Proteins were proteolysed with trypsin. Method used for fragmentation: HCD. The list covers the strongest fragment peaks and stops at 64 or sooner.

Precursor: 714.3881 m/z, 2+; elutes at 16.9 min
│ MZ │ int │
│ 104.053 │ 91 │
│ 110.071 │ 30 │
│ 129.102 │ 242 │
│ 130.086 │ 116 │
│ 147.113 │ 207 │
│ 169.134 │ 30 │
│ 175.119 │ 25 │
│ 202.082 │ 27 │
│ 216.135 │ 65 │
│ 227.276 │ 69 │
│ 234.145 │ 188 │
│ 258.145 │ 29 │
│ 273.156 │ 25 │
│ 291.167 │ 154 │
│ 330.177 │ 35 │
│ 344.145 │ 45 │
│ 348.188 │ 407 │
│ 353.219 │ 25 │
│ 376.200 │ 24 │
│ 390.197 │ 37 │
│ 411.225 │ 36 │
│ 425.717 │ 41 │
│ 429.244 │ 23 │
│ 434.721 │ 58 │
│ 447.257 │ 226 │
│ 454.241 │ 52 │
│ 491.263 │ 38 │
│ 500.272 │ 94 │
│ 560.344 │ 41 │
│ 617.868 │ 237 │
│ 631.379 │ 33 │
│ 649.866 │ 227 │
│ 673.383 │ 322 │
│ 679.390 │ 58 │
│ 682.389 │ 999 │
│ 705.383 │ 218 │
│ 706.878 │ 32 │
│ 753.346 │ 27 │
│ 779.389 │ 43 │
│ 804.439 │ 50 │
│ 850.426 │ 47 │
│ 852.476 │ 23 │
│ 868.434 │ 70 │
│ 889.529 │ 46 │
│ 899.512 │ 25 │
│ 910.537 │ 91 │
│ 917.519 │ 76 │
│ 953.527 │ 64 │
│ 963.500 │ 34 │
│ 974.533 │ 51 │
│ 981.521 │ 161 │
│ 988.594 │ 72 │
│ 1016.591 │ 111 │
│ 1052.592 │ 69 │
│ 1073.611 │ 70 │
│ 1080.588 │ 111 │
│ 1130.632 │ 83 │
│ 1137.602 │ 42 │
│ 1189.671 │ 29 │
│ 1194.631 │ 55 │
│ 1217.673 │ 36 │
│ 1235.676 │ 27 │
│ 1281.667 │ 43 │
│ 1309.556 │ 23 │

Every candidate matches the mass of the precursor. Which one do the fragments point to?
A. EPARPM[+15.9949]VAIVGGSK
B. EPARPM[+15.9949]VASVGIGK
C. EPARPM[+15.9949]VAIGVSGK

EPARPM[+15.9949]VAIVGGSK, listed as A. The b and y ions that match come to 19 for A, 10 for B and 15 for C.

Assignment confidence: 99%
Peak labels: 682.389: precursor-CH4SO 2+; 348.188: y4; 129.102: y1-H2O; 617.868: y13-CH4SO 2+; 649.866: y13 2+; 447.257: y5; 705.383: precursor-H2O 2+; 147.113: y1; 234.145: y2; 981.521: b9; 291.167: y3; 130.086: y1-NH3; 1080.588: b10; 1016.591: b10-CH4SO; 910.537: y10-CH4SO; 104.053: imm M; 1130.632: y11; 917.519: b9-CH4SO; 868.434: b8; 1073.611: b11-CH4SO; 1052.592: a10; 216.135: y2-H2O; 953.527: a9; 434.721: b8 2+; 1194.631: b12; 454.241: b4; 974.533: y10; 804.439: b8-CH4SO; 850.426: b8-H2O; 779.389: b7-H2O; 1281.667: b13; 1137.602: b11; 425.717: b8-H2O 2+; 560.344: y6; 491.263: b9 2+; 390.197: b7-H2O 2+; 1217.673: b13-CH4SO; 330.177: y4-H2O; 963.500: b9-H2O; 631.379: y7; 202.082: int(GGS); 273.156: y3-H2O; 429.244: y5-H2O